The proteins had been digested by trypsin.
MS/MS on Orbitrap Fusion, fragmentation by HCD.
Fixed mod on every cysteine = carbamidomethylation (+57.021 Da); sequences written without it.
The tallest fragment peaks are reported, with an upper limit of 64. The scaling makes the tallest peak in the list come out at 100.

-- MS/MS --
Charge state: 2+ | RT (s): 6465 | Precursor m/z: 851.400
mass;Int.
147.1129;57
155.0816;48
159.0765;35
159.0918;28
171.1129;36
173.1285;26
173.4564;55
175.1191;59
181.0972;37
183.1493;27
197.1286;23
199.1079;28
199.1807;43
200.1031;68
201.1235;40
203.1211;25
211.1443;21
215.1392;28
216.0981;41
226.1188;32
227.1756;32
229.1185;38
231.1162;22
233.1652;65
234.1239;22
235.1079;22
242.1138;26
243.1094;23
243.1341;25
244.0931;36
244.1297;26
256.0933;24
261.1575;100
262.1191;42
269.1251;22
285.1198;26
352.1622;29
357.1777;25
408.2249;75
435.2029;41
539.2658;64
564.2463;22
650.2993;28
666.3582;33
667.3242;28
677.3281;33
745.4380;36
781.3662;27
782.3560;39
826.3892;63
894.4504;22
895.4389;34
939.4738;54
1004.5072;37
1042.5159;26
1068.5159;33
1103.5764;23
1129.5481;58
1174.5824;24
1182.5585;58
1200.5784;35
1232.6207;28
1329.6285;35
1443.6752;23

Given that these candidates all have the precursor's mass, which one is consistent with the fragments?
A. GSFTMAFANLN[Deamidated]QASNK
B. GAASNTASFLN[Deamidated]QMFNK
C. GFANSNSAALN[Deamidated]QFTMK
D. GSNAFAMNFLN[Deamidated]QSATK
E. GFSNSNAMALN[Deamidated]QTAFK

Selected: B, GAASNTASFLN[Deamidated]QMFNK. Matching the b and y ions to the spectrum gives 2 for A, 11 for B, 1 for C, 2 for D and 1 for E.

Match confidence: 0.98
Ion assignments: 147.1129 -> y1, 200.1031 -> b3, 244.1297 -> y2-NH3, 261.1575 -> y2, 269.1251 -> b4-H2O, 357.1777 -> internal LN[Deamidated]Q, 408.2249 -> y3, 539.2658 -> y4, 650.2993 -> y5-NH3, 667.3242 -> y5, 782.3560 -> y6, 895.4389 -> y7, 1042.5159 -> y8, 1129.5481 -> y9, 1182.5585 -> y10-H2O, 1200.5784 -> y10